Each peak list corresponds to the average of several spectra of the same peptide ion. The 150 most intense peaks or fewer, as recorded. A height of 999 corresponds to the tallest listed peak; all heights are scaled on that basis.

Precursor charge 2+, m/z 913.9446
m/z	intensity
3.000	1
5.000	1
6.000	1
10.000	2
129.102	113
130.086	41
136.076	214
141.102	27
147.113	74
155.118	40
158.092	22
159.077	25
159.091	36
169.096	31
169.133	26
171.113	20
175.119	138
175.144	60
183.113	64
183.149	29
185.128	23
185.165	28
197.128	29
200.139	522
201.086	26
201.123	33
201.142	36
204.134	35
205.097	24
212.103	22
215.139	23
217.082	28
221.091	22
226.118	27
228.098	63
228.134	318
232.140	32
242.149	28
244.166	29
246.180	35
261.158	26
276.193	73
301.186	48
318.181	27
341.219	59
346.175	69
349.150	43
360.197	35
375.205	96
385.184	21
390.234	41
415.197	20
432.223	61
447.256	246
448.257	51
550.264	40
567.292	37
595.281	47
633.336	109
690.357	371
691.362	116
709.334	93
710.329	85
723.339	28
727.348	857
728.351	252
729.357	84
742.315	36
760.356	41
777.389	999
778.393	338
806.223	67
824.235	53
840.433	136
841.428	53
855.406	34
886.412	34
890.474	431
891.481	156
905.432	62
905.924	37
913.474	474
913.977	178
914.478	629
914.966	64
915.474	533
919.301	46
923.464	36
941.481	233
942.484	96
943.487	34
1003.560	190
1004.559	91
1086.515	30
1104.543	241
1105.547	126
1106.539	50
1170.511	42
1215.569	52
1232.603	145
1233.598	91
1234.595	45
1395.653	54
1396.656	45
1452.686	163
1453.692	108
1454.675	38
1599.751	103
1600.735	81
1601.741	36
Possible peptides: {"NIFGYQYTIP[+31.9898]THQGR": 0.99}
Molecular formula: C82H119N23O25; Monoisotopic mass: 1825.8747 Da; Backbone bonds with an ion: 11 of 14; Source protein: Tryptophanase (tnaA, P0A853); Organism: Escherichia coli
Matched peaks: Y immonium = 136.076, y1-NH3 = 158.092, y1 = 175.119, internal TI-H2O = 197.128, a2 = 200.139, a2 13C = 201.142, internal FG = 205.097, internal TI = 215.139, internal GY = 221.091, b2 = 228.134, y2 = 232.140, internal IF = 261.158, internal IFG = 318.181, internal GYQ = 349.150, y3 = 360.197, b3 = 375.205, b4-NH3 = 415.197, b4 = 432.223, a5 = 567.292, b5 = 595.281, y6-H2O = 709.334, y6-NH3 = 710.329, b6 = 723.339, y6 = 727.348, y6 13C = 728.351, y6 13C2 = 729.357, y7 = 840.433, y7 13C = 841.428, b7 = 886.412, precursor-NH3^2 = 905.432, precursor-NH3^2 13C = 905.924, y8-H2O = 923.464, y8 = 941.481, y8 13C = 942.484, y8 13C2 = 943.487, y9 = 1104.543, y9 13C = 1105.547, y9 13C2 = 1106.539, y10-NH3 = 1215.569, y10 = 1232.603, y10 13C = 1233.598, y10 13C2 = 1234.595, y11 = 1395.653, y11 13C = 1396.656, y12 = 1452.686, y12 13C = 1453.692, y12 13C2 = 1454.675, y13 = 1599.751, y13 13C = 1600.735, y13 13C2 = 1601.741

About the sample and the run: Organism: Escherichia coli. The fragments were produced by HCD.